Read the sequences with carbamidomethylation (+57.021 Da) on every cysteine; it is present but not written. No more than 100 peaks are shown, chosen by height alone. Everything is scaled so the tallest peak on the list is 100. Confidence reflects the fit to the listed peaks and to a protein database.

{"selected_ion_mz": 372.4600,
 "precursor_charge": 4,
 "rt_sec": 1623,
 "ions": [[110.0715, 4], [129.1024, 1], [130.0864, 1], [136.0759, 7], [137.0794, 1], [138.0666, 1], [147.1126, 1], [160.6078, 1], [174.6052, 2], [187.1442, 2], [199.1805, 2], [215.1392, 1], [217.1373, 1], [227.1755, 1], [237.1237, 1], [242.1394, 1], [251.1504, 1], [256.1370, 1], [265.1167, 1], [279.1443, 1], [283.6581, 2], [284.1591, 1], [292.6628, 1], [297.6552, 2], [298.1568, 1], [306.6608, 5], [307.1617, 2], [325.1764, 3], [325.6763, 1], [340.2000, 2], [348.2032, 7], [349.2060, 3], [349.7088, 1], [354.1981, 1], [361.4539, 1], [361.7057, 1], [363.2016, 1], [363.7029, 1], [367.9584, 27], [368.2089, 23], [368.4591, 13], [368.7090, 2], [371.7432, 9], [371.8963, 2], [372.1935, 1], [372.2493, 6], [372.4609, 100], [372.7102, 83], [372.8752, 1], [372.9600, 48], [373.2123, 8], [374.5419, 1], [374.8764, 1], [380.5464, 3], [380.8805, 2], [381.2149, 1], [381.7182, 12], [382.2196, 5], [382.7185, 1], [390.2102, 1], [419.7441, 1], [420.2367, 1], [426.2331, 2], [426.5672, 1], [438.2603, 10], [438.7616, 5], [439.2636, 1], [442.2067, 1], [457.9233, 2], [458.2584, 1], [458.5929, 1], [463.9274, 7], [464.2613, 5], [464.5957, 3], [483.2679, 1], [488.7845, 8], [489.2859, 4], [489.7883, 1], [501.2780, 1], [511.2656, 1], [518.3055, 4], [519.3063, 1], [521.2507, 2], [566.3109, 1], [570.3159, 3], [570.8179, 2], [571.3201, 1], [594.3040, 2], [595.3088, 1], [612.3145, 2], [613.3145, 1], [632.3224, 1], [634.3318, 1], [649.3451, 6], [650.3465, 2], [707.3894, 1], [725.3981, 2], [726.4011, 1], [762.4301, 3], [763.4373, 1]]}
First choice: PLHYTIIMSRQK
Chance of being right: 0.99
Modifications: none; Formula: C67H111N19O17S; Theoretical neutral mass: 1485.8126 Da; Precursor mass error: -1.1 ppm; Intensity explained: 92%; Backbone bonds with an ion: 9 of 11; Order not fixed by the main ion series: S9-Q11
Marked peaks:
110.07,H immonium
129.10,y1-H2O
130.09,y1-NH3
136.08,Y immonium
137.08,Y immonium M+1
147.11,y1
174.61,b3++
187.14,int(TI-CO)
199.18,int(II-CO)
215.14,int(TI)
227.18,int(II)
237.12,int(YT-CO)
251.15,int(LH)
256.14,b4++
265.12,int(YT)
297.66,b5-H2O++
298.16,b5-H2O++ M+1
306.66,b5++
307.16,b5++ M+1
325.18,y5++
325.68,y5++ M+1
348.20,b3
349.21,b3 M+1
354.20,b6-H2O++
363.20,b6++
363.70,b6++ M+1
367.96,precursor-H2O++++
368.21,precursor-H2O++++ M+1
368.46,precursor-H2O++++ M+2
368.71,precursor-H2O++++ M+3
372.46,precursor++++
372.71,precursor++++ M+1
372.96,precursor++++ M+2
373.21,precursor++++ M+3
380.55,y9+++
380.88,y9+++ M+1
381.21,y9+++ M+2
381.72,y6++
382.22,y6++ M+1
382.72,y6++ M+2
419.74,b7++
426.23,y10+++
426.57,y10+++ M+1
438.26,y7++
438.76,y7++ M+1
439.26,y7++ M+2
463.93,y11+++
464.26,y11+++ M+1
464.60,y11+++ M+2
483.27,a4
488.78,y8++
489.29,y8++ M+1
489.79,y8++ M+2
501.28,y4-NH3
511.27,b4
518.31,y4
519.31,y4 M+1
570.32,y9++
570.82,y9++ M+1
571.32,y9++ M+2
594.30,b5-H2O
595.31,b5-H2O M+1
612.31,b5
613.31,b5 M+1
632.32,y5-NH3
649.35,y5
650.35,y5 M+1
707.39,b6-H2O
725.40,b6
726.40,b6 M+1
762.43,y6
763.44,y6 M+1

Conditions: Recorded for this sample: run type: standard. Method used for fragmentation: HCD. Source: synthetic peptides.